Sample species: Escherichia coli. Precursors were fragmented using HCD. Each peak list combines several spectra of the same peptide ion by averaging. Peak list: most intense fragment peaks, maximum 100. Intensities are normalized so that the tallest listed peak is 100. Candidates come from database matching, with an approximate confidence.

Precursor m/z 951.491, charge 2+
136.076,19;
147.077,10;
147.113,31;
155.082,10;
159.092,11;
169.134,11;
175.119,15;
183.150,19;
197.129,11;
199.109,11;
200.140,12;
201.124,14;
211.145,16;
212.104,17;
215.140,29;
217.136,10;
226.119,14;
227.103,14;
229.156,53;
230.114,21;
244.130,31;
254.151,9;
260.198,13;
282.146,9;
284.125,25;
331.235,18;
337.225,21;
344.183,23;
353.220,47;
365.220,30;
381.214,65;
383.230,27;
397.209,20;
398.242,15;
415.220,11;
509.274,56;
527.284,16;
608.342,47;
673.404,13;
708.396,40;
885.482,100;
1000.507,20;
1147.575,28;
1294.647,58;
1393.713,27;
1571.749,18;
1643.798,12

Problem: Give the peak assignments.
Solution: 147.113: y1 +K; 260.198: y2 +L; 331.235: y3 +A; 673.404: y6 +RAD; 885.482: y8 +PD; 1000.507: y9 +D; 1147.575: y10 +F; 1294.647: y11 +F; 1393.713: y12 +V; 282.146: b3 +E[Glu->pyro-Glu]GI; 381.214: b4 +V; 509.274: b5 +Q; 608.342: b6 +V; 1571.749: b14; 254.151: a3; 353.220: a4; 398.242: int GIVQ

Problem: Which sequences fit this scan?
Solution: E[Glu->pyro-Glu]GIVQVFFDPDRADALK, confident

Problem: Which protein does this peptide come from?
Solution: Aspartate--tRNA ligase (aspS, P21889), residues 42 to 58.